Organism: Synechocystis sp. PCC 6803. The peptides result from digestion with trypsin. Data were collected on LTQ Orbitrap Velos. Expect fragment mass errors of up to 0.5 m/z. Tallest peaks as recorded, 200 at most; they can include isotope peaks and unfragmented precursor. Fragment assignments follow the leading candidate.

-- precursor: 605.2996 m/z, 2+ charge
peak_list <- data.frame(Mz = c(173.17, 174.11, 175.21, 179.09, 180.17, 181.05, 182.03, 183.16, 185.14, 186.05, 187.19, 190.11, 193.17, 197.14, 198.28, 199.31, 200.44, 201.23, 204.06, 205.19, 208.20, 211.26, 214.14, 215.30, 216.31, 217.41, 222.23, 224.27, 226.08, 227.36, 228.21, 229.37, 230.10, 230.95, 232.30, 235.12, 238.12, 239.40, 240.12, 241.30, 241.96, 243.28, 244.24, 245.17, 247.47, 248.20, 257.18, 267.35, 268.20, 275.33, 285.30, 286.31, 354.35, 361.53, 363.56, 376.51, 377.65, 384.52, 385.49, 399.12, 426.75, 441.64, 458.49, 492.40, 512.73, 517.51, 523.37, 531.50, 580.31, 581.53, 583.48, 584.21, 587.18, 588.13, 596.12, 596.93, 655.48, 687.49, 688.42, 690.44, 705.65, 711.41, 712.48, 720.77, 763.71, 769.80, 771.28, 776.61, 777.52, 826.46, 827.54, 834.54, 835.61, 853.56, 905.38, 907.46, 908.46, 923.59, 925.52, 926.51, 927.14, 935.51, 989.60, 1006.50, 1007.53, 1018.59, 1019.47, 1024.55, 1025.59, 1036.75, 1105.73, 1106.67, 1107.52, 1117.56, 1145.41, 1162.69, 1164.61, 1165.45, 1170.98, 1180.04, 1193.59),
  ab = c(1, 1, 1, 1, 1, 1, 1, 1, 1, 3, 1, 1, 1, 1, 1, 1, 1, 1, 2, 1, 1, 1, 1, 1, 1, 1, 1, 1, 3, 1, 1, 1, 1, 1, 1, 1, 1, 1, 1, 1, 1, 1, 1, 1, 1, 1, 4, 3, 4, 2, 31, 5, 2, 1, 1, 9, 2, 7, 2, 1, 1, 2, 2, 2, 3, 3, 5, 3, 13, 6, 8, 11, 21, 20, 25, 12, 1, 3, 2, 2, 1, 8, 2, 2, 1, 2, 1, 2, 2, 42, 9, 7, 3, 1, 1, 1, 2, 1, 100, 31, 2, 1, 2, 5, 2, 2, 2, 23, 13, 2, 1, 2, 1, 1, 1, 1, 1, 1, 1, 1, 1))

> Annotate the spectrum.
y9 (925.52), y8 (826.46), b3 (285.30), y9 iso1 (926.51), p-18^2 (596.12), y10 (1024.55), y10 iso1 (1025.59), y6 (580.31), y8 iso1 (827.54), y7 (711.41), b8 (834.54), y5 (523.37), b10 (1006.50), b3-17 (268.20), b8 iso1 (835.61), b3-18 (267.35), b7 (687.49), y2 (204.06), y7 iso1 (712.48)

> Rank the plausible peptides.
NAVVDMGFTAGK
How sure: 99%
Also possible: none close